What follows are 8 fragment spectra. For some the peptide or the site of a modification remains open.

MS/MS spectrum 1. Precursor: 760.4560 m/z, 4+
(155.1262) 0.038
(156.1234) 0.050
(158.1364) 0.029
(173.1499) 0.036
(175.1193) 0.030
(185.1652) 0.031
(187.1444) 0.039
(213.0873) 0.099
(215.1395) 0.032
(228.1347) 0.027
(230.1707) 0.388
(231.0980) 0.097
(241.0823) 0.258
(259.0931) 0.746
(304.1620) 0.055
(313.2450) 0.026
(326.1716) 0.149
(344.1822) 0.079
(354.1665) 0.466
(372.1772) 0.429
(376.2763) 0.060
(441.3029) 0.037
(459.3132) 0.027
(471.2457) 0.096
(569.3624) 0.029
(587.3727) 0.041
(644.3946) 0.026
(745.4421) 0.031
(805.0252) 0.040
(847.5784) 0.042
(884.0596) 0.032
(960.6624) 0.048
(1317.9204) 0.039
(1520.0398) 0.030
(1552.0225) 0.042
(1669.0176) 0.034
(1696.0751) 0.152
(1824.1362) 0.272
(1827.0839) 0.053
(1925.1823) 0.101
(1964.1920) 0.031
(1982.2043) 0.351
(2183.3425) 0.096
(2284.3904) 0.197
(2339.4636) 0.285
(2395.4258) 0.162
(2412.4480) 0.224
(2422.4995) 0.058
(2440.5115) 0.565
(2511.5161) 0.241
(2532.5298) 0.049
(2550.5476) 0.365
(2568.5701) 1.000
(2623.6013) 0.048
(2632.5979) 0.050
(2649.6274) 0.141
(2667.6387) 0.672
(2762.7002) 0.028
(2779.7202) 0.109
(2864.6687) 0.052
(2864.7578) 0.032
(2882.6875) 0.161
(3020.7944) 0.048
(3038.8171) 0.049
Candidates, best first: not identified

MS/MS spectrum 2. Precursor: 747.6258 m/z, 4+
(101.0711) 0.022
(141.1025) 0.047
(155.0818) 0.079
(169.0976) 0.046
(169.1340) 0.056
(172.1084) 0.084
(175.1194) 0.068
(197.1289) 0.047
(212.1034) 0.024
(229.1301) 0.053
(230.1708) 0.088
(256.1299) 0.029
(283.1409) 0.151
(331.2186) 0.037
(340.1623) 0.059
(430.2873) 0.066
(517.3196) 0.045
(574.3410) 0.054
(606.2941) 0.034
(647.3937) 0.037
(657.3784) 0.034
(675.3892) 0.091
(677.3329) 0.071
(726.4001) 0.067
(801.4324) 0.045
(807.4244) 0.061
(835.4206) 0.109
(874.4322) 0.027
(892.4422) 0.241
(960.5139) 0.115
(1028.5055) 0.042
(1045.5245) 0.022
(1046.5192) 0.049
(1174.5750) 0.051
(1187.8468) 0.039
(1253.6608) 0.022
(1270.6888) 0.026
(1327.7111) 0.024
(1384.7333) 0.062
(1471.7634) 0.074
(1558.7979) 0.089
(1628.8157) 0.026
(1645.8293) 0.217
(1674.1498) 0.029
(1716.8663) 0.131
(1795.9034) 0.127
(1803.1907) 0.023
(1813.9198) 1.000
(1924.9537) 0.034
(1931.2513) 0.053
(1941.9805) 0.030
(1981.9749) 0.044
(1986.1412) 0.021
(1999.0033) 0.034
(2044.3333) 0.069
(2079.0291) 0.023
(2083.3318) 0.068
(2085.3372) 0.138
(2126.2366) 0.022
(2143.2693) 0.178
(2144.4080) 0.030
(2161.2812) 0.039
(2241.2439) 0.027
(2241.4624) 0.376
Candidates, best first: no reliable match

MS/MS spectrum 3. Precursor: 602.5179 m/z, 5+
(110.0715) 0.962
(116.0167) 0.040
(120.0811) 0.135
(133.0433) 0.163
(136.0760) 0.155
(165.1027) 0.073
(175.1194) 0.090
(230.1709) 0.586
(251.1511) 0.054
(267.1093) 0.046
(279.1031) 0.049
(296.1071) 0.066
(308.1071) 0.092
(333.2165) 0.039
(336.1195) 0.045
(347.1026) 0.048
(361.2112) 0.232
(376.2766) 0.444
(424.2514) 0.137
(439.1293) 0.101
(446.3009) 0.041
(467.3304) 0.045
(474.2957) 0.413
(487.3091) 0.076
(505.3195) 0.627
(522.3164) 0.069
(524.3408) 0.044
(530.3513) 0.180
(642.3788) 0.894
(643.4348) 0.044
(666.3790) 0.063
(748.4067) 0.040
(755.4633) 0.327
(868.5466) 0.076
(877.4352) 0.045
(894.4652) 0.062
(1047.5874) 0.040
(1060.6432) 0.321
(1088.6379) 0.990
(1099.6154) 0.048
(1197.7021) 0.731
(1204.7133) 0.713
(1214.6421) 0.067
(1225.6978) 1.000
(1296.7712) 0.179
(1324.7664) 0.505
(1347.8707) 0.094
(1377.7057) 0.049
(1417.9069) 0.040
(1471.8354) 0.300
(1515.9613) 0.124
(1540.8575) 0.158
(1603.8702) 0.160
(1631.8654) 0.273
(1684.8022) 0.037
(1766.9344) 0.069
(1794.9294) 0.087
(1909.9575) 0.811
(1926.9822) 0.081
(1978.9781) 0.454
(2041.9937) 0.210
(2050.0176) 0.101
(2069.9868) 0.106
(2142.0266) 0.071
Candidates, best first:
  (+229.16)-MIPC(+57.02)K(+229.16)HVFC(+57.02)YDC(+57.02)AILHEK(+229.16) (prob. 99%)
Explained peaks: 376.2766: y1 +K(+229.16) | 505.3195: y2 +E | 642.3788: y3 +H | 755.4633: y4 +L | 868.5466: y5 +I | 1099.6154: y7 +C(+57.02)A | 1214.6421: y8 +D | 1377.7057: y9 +Y | 1684.8022: y11 +FC(+57.02) | 361.2112: b1 +(+229.16)-M | 474.2957: b2 +I | 1088.6379: b5 +PC(+57.02)K(+229.16) | 1225.6978: b6 +H | 1324.7664: b7 +V | 1471.8354: b8 +F | 1631.8654: b9 +C(+57.02) | 1794.9294: b10 +Y | 1909.9575: b11 +D | 2069.9868: b12 +C(+57.02) | 487.3091: y2-H2O | 333.2165: a1 | 446.3009: a2 | 1060.6432: a5 | 1197.7021: a6 | 1296.7712: a7 | 1603.8702: a9 | 1766.9344: a10 | 2041.9937: a12 | 251.1511: int LH | 267.1093: int HE | 308.1071: int FC(+57.02) | 347.1026: int DC(+57.02)A | 439.1293: int C(+57.02)YD | 110.0715: H immonium | 120.0811: F immonium | 133.0433: C(cam) immonium | 136.0760: Y immonium | 230.1709: tag ion

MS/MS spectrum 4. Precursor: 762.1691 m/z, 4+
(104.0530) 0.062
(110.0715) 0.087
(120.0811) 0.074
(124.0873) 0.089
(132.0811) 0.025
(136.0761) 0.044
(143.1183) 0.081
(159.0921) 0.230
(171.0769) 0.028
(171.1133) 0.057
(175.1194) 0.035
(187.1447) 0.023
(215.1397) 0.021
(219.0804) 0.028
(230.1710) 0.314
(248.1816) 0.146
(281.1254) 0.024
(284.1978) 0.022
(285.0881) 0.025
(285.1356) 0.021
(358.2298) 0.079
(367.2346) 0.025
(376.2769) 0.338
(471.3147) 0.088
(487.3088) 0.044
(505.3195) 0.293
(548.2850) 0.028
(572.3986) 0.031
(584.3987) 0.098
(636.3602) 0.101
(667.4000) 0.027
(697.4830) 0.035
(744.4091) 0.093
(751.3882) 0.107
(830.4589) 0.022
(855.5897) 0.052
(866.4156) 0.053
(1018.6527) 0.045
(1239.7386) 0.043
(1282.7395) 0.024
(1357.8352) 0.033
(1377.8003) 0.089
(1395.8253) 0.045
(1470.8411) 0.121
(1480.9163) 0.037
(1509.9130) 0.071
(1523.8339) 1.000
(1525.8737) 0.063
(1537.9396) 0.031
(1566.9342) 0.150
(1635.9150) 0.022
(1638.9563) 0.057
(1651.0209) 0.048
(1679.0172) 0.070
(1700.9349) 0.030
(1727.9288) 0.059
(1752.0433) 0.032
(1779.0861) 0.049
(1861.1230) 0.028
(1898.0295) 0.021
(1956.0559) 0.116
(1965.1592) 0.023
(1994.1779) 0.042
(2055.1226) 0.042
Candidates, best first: no reliable match

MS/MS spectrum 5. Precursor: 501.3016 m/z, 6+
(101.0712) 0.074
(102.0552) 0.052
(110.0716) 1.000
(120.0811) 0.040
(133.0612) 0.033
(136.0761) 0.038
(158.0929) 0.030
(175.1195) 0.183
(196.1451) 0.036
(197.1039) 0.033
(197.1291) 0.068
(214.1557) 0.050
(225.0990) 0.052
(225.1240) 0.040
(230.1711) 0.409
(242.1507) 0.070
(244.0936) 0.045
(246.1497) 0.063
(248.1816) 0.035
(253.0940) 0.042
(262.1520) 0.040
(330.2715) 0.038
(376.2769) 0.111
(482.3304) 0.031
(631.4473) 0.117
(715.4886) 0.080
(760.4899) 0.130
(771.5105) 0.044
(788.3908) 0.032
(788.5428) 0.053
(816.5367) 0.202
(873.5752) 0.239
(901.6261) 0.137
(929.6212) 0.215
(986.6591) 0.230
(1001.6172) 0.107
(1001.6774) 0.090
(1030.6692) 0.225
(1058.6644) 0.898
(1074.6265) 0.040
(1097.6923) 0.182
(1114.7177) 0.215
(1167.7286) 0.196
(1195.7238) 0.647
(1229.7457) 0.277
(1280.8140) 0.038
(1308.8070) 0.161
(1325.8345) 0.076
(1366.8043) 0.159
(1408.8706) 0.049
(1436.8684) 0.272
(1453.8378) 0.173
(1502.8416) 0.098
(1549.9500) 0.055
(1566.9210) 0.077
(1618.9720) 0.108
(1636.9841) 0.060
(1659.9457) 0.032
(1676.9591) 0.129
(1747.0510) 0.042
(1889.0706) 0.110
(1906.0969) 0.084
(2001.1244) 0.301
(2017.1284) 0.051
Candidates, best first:
  (+229.16)-QK(+229.16)TLEHLQLSHDQLLEVK(+229.16)R (prob. 99%)
Explained peaks: 175.1195: y1 +R | 631.4473: y3 +VK(+229.16) | 760.4899: y4 +E | 873.5752: y5 +L | 986.6591: y6 +L | 1114.7177: y7 +Q | 1229.7457: y8 +D | 1366.8043: y9 +H | 1453.8378: y10 +S | 1566.9210: y11 +L | 715.4886: b2 +(+229.16)-QK(+229.16) | 816.5367: b3 +T | 929.6212: b4 +L | 1058.6644: b5 +E | 1195.7238: b6 +H | 1308.8070: b7 +L | 1436.8684: b8 +Q | 1549.9500: b9 +L | 1636.9841: b10 +S | 1889.0706: b12 +HD | 2017.1284: b13 +Q | 158.0929: y1-NH3 | 1097.6923: y7-NH3 | 1676.9591: y12-H2O | 1618.9720: b10-H2O | 788.5428: a3 | 901.6261: a4 | 1030.6692: a5 | 1167.7286: a6 | 1280.8140: a7 | 1408.8706: a8 | 197.1039: int SH-CO | 214.1557: int LQ-CO | 225.0990: int SH | 242.1507: int LQ | 244.0936: int DQ | 253.0940: int HD | 101.0712: Q immonium | 102.0552: E immonium | 110.0716: H immonium | 230.1711: tag ion

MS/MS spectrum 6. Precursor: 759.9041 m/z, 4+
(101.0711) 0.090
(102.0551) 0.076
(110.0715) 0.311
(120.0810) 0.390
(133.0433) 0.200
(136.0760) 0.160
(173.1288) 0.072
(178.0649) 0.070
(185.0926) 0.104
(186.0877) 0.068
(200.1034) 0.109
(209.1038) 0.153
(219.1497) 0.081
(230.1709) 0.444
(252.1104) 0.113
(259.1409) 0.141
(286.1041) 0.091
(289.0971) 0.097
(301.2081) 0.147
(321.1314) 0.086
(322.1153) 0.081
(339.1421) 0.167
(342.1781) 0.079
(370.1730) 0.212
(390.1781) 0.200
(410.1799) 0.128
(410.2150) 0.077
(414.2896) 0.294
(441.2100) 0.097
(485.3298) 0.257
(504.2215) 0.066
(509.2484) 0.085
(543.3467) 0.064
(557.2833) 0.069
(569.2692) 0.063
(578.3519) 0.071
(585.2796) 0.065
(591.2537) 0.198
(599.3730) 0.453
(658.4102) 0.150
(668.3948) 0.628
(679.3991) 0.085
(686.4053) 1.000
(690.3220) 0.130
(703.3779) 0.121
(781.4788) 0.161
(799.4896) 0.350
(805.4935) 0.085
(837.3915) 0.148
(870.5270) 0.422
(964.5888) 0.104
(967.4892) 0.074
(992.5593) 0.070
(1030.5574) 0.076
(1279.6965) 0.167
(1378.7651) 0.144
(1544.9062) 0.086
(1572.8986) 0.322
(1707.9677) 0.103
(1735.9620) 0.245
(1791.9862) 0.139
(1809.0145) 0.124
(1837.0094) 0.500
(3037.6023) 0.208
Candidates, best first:
  (+229.16)-K(+229.16)YVDEGEVYFELDADK(+229.16)IC(+57.02)R (prob. 50%)
Explained peaks: 805.4935: y4 | 964.5888: b4 | 1279.6965: b7 +EGE | 1378.7651: b8 +V | 102.0551: E immonium | 120.0810: F immonium | 133.0433: C(cam) immonium | 136.0760: Y immonium | 230.1709: tag ion

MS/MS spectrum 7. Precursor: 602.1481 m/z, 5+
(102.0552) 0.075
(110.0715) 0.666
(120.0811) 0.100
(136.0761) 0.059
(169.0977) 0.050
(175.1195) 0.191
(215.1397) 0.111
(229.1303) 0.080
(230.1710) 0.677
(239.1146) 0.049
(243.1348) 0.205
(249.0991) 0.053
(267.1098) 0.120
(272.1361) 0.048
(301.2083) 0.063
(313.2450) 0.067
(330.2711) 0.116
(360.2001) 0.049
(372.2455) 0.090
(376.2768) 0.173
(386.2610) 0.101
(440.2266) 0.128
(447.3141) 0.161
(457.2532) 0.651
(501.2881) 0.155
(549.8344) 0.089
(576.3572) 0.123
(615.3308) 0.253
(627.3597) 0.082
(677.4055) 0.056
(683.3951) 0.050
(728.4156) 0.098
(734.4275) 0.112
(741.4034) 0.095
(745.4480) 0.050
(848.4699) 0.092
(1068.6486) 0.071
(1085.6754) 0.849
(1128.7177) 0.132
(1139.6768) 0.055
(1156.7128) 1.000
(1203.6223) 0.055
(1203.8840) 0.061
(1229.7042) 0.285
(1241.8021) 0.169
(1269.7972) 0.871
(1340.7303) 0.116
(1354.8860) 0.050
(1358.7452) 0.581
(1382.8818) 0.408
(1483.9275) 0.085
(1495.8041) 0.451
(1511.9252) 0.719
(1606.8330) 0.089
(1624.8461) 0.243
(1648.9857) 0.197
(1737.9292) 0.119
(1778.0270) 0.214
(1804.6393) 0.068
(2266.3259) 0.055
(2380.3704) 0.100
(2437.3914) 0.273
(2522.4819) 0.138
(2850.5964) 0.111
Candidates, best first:
  (+229.16)-AAENIK(+229.16)ALIEHEMK(+229.16)NGIPANR (prob. 99%)
Explained peaks: 175.1195: y1 +R | 360.2001: y3 +AN | 457.2532: y4 +P | 229.1303: y4^2 | 627.3597: y6 +GI | 741.4034: y7 +N | 549.8344: y8^2 +K(+229.16) | 1229.7042: y9 +M | 1358.7452: y10 +E | 1495.8041: y11 +H | 1624.8461: y12 +E | 1737.9292: y13 +I | 301.2083: b1 +(+229.16)-A | 372.2455: b2 +A | 501.2881: b3 +E | 615.3308: b4 +N | 728.4156: b5 +I | 1085.6754: b6 +K(+229.16) | 1156.7128: b7 +A | 1269.7972: b8 +L | 1382.8818: b9 +I | 1511.9252: b10 +E | 1648.9857: b11 +H | 1778.0270: b12 +E | 2266.3259: b14 +MK(+229.16) | 2380.3704: b15 +N | 2437.3914: b16 +G | 272.1361: y2-NH3 | 440.2266: y4-NH3 | 1340.7303: y10-H2O | 1606.8330: y12-H2O | 1068.6486: b6-NH3 | 1139.6768: b7-NH3 | 1128.7177: a7 | 1241.8021: a8 | 1354.8860: a9 | 1483.9275: a10 | 169.0977: int PA | 215.1397: int IE-CO | 239.1146: int EH-CO | 243.1348: int IE | 249.0991: int EH-H2O | 267.1098: int EH | 102.0552: E immonium | 110.0715: H immonium | 230.1710: tag ion

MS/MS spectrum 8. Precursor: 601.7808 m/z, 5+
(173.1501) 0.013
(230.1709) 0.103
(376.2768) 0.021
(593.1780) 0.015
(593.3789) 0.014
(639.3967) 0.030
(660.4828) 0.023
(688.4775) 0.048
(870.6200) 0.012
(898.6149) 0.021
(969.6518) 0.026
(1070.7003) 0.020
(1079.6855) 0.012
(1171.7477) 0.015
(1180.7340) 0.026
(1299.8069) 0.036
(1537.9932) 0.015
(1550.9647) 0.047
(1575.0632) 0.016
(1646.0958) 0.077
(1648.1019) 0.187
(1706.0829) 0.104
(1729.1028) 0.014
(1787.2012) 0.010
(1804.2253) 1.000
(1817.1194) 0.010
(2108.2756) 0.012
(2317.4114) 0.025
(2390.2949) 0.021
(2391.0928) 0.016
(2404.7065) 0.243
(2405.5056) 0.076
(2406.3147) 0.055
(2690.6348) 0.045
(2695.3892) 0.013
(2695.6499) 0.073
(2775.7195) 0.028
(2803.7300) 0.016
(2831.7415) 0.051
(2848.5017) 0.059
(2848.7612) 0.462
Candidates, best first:
  (+229.16)-TK(+229.16)PLATTQPAK(+229.16)TSTSK(+229.16)AK(+229.16) (prob. 90%)
Explained peaks: 376.2768: y1 +K(+229.16) | 1079.6855: y6 | 1180.7340: y7 +T | 1537.9932: y8 +K(+229.16) | 1706.0829: y10 +PA | 2317.4114: y16 | 688.4775: b2 +(+229.16)-TK(+229.16) | 898.6149: b4 +PL | 969.6518: b5 +A | 1070.7003: b6 +T | 1171.7477: b7 +T | 1299.8069: b8 +Q | 1817.1194: y11-NH3 | 660.4828: a2 | 870.6200: a4 | 230.1709: tag ion

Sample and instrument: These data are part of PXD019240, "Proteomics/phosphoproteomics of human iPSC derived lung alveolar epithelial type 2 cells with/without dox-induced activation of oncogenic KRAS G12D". Taxonomy: Homo sapiens. The proteins underwent trypsin digestion. These spectra were measured on Q Exactive HF-X. Note that fragments of known charge are reported as if singly charged.